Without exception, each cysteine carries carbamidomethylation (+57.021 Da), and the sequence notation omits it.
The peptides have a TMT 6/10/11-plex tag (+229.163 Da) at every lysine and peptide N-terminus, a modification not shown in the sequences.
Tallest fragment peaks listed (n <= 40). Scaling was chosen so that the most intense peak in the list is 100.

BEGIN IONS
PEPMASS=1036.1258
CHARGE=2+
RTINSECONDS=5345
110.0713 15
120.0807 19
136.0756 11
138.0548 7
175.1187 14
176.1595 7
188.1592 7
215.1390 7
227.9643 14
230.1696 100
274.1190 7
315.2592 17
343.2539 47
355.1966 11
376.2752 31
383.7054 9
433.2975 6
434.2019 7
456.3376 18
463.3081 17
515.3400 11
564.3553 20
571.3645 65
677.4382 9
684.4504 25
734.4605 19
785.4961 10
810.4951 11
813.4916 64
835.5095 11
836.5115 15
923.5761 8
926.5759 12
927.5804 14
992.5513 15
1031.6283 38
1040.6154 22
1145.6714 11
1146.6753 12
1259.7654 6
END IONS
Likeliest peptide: IIDLEINPVTGLTSK
Posterior probability: 99%
Runners-up: none
PTMs: only the fixed ones | Formula: C88[13C]8H165N19[15N]2O28 | Calculated monoisotopic mass: 2070.2342 Da | Mass error: +1.4 ppm | Intensity explained: 75% | Cleavages seen: 13 of 14 | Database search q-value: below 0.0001 | Taxon: Drosophila melanogaster | Measured neutral mass: 2070.237 Da | Stretches of unproven order: P8-V9
Assignments: y1 376.2752, y2 463.3081, y3 564.3553, y4 677.4382, y5 734.4605, y6 835.5095, y8 1031.6283, y9 1145.6714, b1 343.2539, b2 456.3376, b3 571.3645, b4 684.4504, b5 813.4916, b6 926.5759, b7 1040.6154, a1 315.2592, a5 785.4961, int LT 215.1390, int PVTG 355.1966, whole tag 230.1696, b6 M+1 927.5804, y9 M+1 1146.6753

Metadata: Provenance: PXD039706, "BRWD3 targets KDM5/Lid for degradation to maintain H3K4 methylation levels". Organism of origin: Drosophila melanogaster. Sample details: material: embryos; time: 18-24 h after egg laying; extract: anti-HA immunoprecipitation; mixed conditions: BRWD3-HA IP and Oregon-R control IP, 3 replicates each. The proteins had been digested by trypsin. Mass spectrometer: Orbitrap Fusion. Fragmentation method: HCD.